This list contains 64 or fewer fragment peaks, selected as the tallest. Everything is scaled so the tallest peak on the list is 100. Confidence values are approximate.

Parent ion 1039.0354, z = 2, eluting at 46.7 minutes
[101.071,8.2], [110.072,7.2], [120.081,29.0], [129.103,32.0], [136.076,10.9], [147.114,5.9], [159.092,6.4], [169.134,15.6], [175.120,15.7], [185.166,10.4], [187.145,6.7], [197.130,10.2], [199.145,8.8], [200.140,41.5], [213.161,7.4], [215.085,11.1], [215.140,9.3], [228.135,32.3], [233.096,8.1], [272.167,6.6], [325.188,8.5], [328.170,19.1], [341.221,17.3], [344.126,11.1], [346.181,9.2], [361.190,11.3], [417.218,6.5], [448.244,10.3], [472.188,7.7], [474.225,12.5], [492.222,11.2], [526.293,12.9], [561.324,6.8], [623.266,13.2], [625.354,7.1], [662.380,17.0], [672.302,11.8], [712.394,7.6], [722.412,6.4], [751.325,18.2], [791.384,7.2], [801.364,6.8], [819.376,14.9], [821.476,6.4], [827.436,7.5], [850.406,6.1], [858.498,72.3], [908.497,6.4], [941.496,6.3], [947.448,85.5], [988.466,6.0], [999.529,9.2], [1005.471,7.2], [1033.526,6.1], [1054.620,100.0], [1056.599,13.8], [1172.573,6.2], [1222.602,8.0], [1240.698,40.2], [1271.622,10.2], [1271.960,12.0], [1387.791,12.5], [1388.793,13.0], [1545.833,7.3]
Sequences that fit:
1. MTLADGTFWPVPVTLDVSK | probable
Precursor mass error: -1.9 ppm; Cleavages seen: 11 of 18; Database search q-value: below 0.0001; Measured neutral mass: 2076.056 Da
Identified fragments:
imm. F: 120.081
y1-H2O: 129.103
y1: 147.114
imm. W: 159.092
b2-H2O: 215.085
b2: 233.096
b3-H2O: 328.170
b3: 346.181
b4: 417.218
y4: 448.244
int. PVTLD: 526.293
y5: 561.324
y6: 662.380
b7-H2O: 672.302
b8-H2O: 819.376
y8: 858.498
y10: 1054.620
y11: 1240.698
y14: 1545.833

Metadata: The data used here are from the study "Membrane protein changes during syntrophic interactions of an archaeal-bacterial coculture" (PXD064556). Species in the dataset: Nitratidesulfovibrio vulgaris str. Hildenborough and Methanococcus maripaludis S2. Conditions of this sample: material: whole cells; medium: CCMA medium, anaerobic, 37 °C; time: stationary phase. The protease here was trypsin. These are HCD spectra acquired on Orbitrap Exploris 480.